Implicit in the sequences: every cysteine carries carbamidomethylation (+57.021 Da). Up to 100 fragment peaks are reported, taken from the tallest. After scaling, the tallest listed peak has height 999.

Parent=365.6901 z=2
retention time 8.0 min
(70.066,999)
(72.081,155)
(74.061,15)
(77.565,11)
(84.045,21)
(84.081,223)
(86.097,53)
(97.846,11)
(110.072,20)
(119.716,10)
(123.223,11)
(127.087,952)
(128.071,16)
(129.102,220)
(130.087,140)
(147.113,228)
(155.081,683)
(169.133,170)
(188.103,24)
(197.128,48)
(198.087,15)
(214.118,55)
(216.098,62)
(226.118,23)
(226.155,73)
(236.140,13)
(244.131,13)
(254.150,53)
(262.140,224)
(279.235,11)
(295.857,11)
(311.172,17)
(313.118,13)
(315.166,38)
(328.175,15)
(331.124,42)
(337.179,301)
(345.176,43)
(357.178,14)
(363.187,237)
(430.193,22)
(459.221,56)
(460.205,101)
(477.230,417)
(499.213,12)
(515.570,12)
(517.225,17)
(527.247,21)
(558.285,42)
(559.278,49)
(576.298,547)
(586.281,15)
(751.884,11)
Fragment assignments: {"y1": 147.113, "y2": 262.140, "y3": 363.187, "y4": 477.230, "y5": 576.298, "y6^2+": 337.179, "b2": 155.081, "b3": 254.150, "y1-H2O": 129.102, "y1-NH3": 130.087, "y2-H2O": 244.131, "y3-H2O": 345.176, "y4-H2O": 459.221, "y4-NH3": 460.205, "y5-H2O": 558.285, "y5-NH3": 559.278, "y6-H2O^2+": 328.175, "b3-H2O": 236.140, "a2": 127.087, "a3": 226.155, "parent-NH3^2+": 357.178, "int. PV-CO": 169.133, "int. NT-CO": 188.103, "int. PV": 197.128, "int. NT-H2O": 198.087, "int. VN": 214.118, "int. NT": 216.098, "int. PVN": 311.172, "int. VNT": 315.166, "int. NTD": 331.124, "int. VNTD": 430.193, "int. PVNTD": 527.247, "Imm-P": 70.066, "Imm-V": 72.081, "Imm-T": 74.061, "Imm-K-NH3": 84.081}
Interpretation: GPVNTDK
Estimated confidence: firm
Chemical formula: C30H51N9O12; Theoretical neutral mass: 729.3657 Da; Precursor mass error: -0.1 ppm; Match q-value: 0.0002; Precursor neutral mass: 729.366 Da

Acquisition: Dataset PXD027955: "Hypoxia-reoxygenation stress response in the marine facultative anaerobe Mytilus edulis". Species: Mytilus edulis. Experimental condition: material: digestive gland mitochondria; extract: phosphoprotein enrichment; treatment: normoxic control. The proteins had been digested by trypsin. Note that the instrument was Q Exactive.